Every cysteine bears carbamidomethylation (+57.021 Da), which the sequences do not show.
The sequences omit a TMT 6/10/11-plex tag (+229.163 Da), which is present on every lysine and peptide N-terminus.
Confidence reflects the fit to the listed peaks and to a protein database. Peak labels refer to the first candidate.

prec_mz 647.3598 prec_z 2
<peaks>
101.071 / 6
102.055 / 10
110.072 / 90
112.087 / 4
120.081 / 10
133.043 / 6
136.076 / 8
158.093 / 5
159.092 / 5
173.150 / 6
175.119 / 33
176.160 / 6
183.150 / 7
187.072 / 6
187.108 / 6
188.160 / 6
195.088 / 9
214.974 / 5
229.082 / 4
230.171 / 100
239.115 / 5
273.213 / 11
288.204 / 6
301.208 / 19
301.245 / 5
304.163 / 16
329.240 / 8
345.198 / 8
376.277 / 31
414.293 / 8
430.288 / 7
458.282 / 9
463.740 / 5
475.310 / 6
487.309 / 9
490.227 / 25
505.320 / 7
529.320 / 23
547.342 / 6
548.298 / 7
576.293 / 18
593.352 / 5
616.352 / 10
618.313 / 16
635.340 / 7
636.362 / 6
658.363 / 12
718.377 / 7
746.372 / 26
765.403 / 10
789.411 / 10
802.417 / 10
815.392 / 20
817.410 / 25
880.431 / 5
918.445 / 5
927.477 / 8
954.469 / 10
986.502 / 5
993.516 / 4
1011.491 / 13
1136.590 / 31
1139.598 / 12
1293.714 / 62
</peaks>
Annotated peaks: 102.055: immonium E | 230.171: tag ion | 273.213: a1 | 301.208: b1 | 376.277: y1 | 414.293: b2 | 487.309: y2-H2O | 505.320: y2 | 529.320: b3 | 636.362: y3 | 658.363: b4 | 765.403: y4 | 789.411: b5 | 880.431: y5 | 918.445: b6 | 993.516: y6 | 1293.714: precursor
Best hit: ALDEMEK (0.99)
Explained intensity: 37%
Bond coverage: 6 of 6
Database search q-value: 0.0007
Species: Homo sapiens
Measured neutral mass: 1292.705 Da
Order not fixed by the main ion series: none

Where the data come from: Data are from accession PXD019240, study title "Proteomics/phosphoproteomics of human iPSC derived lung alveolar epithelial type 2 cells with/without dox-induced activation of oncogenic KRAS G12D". The sample material stems from Homo sapiens. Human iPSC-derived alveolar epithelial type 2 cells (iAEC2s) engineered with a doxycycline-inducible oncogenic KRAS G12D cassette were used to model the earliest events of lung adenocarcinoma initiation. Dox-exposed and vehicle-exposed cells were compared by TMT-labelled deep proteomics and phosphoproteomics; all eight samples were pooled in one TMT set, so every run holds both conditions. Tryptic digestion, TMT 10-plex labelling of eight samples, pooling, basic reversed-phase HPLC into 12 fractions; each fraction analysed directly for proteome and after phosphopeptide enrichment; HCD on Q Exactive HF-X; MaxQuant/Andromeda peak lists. Recorded for this sample: strain: iPSC line with NKX2-1 GFP and SFTPC tdTomato reporters; material: iPSC-derived alveolar epithelial type 2 cells; genotype: doxycycline-inducible KRAS G12D in AAVS1; extract: whole proteome; tmt mix: doxycycline vs vehicle. Digestion: trypsin. Recorded on Q Exactive HF-X. Fragments with a clear isotope pattern were recalculated as singly charged ions.